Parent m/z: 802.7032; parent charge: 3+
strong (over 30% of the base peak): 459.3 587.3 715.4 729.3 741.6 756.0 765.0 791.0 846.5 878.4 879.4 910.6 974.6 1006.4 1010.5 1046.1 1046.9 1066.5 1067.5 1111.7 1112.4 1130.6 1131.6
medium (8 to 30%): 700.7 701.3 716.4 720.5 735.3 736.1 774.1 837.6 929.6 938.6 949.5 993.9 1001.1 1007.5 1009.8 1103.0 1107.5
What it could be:
* ALMSQQN(+0.98)GHSDETGAYQQALQK - 85%
* ALMSQQ(+0.98)NGHSDETGAYQQALQK - 10%
Formula: C99H156N30O38S
Error: -1.7 ppm
Matched intensity: 71%
Protein: Mitochondrial import receptor subunit TOM70 (CGI_10009693, K1R9P5)
Position in protein: 252-273
Taxon: Magallana gigas
Neutral mass: 2405.088 Da
Peak labels, assuming the first: 459.3 y4, 587.3 y5, 715.4 y6, 878.4 y7, 949.5 y8, 1006.4 y9, 1107.5 y10, 938.6 y17(2+), 1046.1 y19(2+), 1111.7 y20(2+), 741.6 y20(3+), 774.1 b7, 700.7 b13(2+), 729.3 b14(2+), 765.0 b15(2+), 846.5 b16(2+), 910.6 b17(2+), 974.6 b18(2+), 1009.8 b19(2+), 1066.5 b20(2+), 1130.6 b21(2+), 837.6 b16-H2O(2+), 1001.1 b19-H2O(2+), 993.9 y18-NH3(2+) or y18-H2O(2+), 716.4 y6 iso1, 879.4 y7 iso1, 1007.5 y9 iso1

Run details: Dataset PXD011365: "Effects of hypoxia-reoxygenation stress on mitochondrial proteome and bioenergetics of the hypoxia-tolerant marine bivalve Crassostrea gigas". Sample origin: Magallana gigas. Experimental condition: material: gill mitochondria; extract: phosphoprotein-enriched mitochondrial proteins. Digestion: trypsin. Fragment masses are of low resolution, good to about 0.5 m/z.